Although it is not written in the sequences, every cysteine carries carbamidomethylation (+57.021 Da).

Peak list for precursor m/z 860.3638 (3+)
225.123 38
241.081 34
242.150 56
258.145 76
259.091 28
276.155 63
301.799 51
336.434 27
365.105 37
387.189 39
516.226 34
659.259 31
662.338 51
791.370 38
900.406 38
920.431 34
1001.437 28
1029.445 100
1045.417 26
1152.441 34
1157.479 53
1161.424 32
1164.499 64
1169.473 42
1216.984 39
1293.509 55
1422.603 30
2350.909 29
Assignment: IQEEREDEQEEDEEEKEEEK (99%)
Modified residues: none
Molecular formula: C102H159N27O51
Monoisotopic mass: 2578.0678 Da
Error: +0.7 ppm
Bond coverage: 11 of 19
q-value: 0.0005
Protein match: Cyclic nucleotide-gated channel beta-1 (Cngb1, E1AZ71)
Protein positions: 377-396
Precursor neutral mass: 2578.070 Da
Residues the ladder does not order: I1-Q2, E3-D7, D12-E13, K16-E18
Annotation:
225.123	b(2)-NH3
241.081	int. EE-H2O
242.150	b(2)
258.145	y(2)-H2O
259.091	int. EE
276.155	y(2)
387.189	y(3)-H2O
516.226	y(4)-H2O
662.338	y(5)
791.370	y(6)
900.406	b(7)
920.431	y(7)
1029.445	b(8)
1164.499	y(9)
1169.473	y(18)(2+)
1216.984	b(19)(2+)
1293.509	y(10)
1422.603	y(11)

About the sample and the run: Species in the dataset: Bos taurus and Mus musculus. Experimental condition: material: retina serial section; section number: 1. Proteins were cut into peptides with trypsin. Peptides were fragmented with HCD and the spectra were recorded on Q Exactive HF.